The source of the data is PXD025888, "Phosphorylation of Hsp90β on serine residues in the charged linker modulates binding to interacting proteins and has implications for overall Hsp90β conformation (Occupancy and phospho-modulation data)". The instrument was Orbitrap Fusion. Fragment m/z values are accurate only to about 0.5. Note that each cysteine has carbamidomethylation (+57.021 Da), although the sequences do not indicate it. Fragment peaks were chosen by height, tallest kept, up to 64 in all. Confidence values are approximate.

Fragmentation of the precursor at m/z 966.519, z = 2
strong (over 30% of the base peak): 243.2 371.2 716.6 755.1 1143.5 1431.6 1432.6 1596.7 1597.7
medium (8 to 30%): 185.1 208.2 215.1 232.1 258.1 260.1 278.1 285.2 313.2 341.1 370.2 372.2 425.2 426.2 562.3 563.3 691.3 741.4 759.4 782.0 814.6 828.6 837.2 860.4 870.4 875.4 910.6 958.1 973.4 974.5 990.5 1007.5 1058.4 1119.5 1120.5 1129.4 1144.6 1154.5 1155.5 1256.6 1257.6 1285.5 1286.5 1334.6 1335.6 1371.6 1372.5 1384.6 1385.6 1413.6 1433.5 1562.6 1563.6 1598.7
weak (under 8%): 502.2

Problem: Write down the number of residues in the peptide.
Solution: Residue count: 18.

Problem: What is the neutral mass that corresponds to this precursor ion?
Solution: Result 1931.023 Da; calc: (m/z − 1.00728) × 2.

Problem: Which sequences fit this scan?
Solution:
- AGAK[Label:13C(6)15N(2)]PDQIGIITPYEGQR[Label:13C(6)15N(4)] (secure)

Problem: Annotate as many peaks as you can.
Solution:
1597.7	y14 isotope
1143.5	y10
1596.7	y14
1144.6	y10 isotope
741.4	y6-H2O or y13-H2O 2+
782.0	b15 2+
973.4	y8
759.4	y6
313.2	y2
860.4	y7
1256.6	y11
1562.6	b15
1257.6	y11 isotope
1384.6	y12
974.5	y8 isotope
370.2	y3
1563.6	b15 isotope
185.1	y1
1385.6	y12 isotope

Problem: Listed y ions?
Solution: y1, y2, y3, y6, y7, y8, y10, y11, y12 and y14.

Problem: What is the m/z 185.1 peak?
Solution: m/z 185.1 = y1; the last residue (R), charge 1+.

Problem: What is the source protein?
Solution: Regulator of nonsense transcripts 1 (UPF1, Q92900), residues 794 to 811.

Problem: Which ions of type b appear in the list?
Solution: b15.